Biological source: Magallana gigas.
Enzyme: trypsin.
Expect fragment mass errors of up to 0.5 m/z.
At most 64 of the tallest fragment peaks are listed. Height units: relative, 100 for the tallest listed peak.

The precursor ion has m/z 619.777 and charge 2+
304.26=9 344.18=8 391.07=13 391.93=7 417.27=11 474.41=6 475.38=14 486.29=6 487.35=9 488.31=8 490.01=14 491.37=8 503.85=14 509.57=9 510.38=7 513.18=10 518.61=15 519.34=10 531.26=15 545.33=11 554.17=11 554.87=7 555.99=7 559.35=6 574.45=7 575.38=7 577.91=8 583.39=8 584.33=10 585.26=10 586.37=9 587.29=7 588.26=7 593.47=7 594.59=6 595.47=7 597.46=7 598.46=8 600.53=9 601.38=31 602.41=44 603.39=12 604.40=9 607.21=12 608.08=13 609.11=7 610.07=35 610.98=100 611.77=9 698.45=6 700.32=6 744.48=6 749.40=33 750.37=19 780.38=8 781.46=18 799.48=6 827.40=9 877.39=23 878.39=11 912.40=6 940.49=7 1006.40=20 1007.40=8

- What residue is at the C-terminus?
  Arginine, written R.

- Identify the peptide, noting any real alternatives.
  MTEQMSNLER
Posterior probability: 0.99
Next best: n/a

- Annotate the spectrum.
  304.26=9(y_2) 344.18=8(b_3-H2O) 391.07=13(n/a) 391.93=7(n/a) 417.27=11(y_3) 474.41=6(n/a) 475.38=14(n/a) 486.29=6(n/a) 487.35=9(n/a) 488.31=8(n/a) 490.01=14(n/a) 491.37=8(n/a) 503.85=14(y_8++) 509.57=9(n/a) 510.38=7(n/a) 513.18=10(n/a) 518.61=15(n/a) 519.34=10(n/a) 531.26=15(y_4) 545.33=11(n/a) 554.17=11(n/a) 554.87=7(n/a) 555.99=7(n/a) 559.35=6(n/a) 574.45=7(n/a) 575.38=7(n/a) 577.91=8(n/a) 583.39=8(n/a) 584.33=10(n/a) 585.26=10(n/a) 586.37=9(n/a) 587.29=7(n/a) 588.26=7(n/a) 593.47=7(n/a) 594.59=6(n/a) 595.47=7(n/a) 597.46=7(n/a) 598.46=8(n/a) 600.53=9(n/a) 601.38=31(n/a) 602.41=44(n/a) 603.39=12(n/a) 604.40=9(n/a) 607.21=12(n/a) 608.08=13(n/a) 609.11=7(n/a) 610.07=35(n/a) 610.98=100(prec-H2O++) 611.77=9(n/a) 698.45=6(n/a) 700.32=6(n/a) 744.48=6(n/a) 749.40=33(y_6) 750.37=19(y_6 isotope) 780.38=8(n/a) 781.46=18(n/a) 799.48=6(n/a) 827.40=9(n/a) 877.39=23(y_7) 878.39=11(y_7 isotope) 912.40=6(n/a) 940.49=7(n/a) 1006.40=20(y_8) 1007.40=8(y_8 isotope)

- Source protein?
  Transient receptor potential cation channel subfamily M member 3 (A0A8W8NHN9), residues 1254 to 1263 (shared; other genes: 2).

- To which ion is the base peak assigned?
  The ion prec-H2O++ accounts for m/z 610.98: the whole peptide after loss of water.

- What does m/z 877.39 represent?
  It is y_7 at m/z 877.39: the last 7 residues (QMSNLER), charge 1+.

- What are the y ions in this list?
  y2, y3, y4, y6, y7 and y8.